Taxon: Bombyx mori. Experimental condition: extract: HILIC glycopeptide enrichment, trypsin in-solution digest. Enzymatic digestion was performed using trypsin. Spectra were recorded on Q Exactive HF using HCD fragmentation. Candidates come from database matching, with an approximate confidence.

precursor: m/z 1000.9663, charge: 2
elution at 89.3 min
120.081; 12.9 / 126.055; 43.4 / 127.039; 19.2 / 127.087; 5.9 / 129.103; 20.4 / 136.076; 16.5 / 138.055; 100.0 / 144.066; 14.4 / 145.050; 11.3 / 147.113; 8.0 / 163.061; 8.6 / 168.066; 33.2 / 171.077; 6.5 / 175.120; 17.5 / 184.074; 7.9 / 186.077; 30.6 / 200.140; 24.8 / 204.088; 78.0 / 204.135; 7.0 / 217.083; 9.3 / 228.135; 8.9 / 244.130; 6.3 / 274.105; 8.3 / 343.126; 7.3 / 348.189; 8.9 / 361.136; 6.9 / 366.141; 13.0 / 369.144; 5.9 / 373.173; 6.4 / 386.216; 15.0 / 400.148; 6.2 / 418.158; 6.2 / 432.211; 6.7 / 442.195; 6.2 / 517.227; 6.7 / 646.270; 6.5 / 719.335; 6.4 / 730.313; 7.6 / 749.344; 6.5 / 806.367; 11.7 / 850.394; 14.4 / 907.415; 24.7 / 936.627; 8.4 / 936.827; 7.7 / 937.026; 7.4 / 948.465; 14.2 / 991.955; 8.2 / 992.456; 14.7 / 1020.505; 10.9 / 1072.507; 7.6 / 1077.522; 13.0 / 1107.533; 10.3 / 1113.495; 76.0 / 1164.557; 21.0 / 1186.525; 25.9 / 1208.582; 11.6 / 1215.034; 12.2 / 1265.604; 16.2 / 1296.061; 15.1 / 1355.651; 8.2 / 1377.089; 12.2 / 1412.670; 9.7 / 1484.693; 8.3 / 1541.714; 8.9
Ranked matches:
* [Carbamidomethyl]-SESGVEFTSGITSNQESGK	moderate, 65%
* SE[Carbamidomethyl]SGVEFTSGITSNQESGK	very weak, 5%
* anything else	very weak, 30%
These differ only in where the modification sits.
Measured neutral mass: 1999.918 Da
Annotated peaks (first sequence):
mz,ion
147.113,y1+
204.135,y2+
749.344,y7+
850.394,y8+
1020.505,y10+
1107.533,y11+
1208.582,y12+
1355.651,y13+
1484.693,y14+
274.105,b2+
361.136,b3+
418.158,b4+
517.227,b5+
646.270,b6+
129.103,y1-H2O+
343.126,b3-H2O+
400.148,b4-H2O+
991.955,parent-H2O++
992.456,parent-NH3++
120.081,imm F